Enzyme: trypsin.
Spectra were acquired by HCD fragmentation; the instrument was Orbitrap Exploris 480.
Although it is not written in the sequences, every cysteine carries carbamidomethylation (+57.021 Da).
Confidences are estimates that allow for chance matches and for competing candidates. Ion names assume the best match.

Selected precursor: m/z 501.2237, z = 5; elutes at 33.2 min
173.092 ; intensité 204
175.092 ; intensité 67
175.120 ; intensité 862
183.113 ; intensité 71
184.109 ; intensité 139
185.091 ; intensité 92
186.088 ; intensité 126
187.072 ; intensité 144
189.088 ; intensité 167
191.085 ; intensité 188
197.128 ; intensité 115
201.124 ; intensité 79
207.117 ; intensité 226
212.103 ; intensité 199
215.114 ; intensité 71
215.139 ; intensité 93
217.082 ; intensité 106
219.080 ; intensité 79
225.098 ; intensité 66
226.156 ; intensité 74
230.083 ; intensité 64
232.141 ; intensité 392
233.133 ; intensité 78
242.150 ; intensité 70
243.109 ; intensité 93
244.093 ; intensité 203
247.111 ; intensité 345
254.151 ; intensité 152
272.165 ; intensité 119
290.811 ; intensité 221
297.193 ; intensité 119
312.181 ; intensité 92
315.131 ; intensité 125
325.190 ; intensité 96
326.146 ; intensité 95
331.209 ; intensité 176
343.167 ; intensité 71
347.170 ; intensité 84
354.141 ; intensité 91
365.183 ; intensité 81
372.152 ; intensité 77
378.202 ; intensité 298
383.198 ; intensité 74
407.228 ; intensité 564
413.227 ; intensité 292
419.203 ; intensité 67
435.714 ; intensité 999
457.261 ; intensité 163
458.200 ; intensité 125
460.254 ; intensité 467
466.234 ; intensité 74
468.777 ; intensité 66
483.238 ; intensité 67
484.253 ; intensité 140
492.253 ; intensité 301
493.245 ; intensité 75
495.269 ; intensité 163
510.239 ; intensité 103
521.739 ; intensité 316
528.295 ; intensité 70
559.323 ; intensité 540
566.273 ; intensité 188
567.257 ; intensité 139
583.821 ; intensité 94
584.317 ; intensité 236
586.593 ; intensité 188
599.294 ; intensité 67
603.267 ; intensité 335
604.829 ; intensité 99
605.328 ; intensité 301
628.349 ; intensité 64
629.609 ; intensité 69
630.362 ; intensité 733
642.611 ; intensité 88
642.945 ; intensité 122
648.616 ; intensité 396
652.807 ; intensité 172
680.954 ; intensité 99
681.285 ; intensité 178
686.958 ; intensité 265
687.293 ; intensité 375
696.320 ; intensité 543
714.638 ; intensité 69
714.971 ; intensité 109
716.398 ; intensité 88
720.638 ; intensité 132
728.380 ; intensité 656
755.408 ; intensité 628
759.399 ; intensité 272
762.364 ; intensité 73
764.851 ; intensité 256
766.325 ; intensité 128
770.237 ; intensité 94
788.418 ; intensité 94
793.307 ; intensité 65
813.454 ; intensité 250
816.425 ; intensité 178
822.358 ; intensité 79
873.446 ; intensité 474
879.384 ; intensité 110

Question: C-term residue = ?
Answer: The residue is arginine (R).

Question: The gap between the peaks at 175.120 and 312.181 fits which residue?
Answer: Spacing 137.061 -> histidine (H), residue mass 137.059.

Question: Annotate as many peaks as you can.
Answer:
- y(1), 175.120
- y(2), 312.181
- y(3), 413.227
- y(3)(2+), 207.117
- y(5), 599.294
- y(6)(2+), 378.202
- y(7)(2+), 435.714
- y(7)(3+), 290.811
- y(9)(2+), 521.739
- y(10)(2+), 603.267
- y(11)(2+), 652.807
- y(12)(2+), 696.320
- y(13)(2+), 764.851
- y(13)(3+), 510.239
- y(14)(2+), 822.358
- y(15)(2+), 879.384
- y(15)(3+), 586.593
- y(16)(3+), 629.609
- y(17)(3+), 648.616
- y(18)(3+), 686.958
- y(19)(3+), 720.638
- b(3), 272.165
- b(3)-H2O, 254.151
- b(4)-H2O, 325.190
- int. DTH, 354.141
- int. DDRA, 458.200
- y(18)(3+)+i, 687.293

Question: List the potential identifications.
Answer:
#1 LGTATDGENDHSVYGDDRADTHR (99%)

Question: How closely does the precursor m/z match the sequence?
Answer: +0.7 ppm, based on a calculated m/z of 501.2233.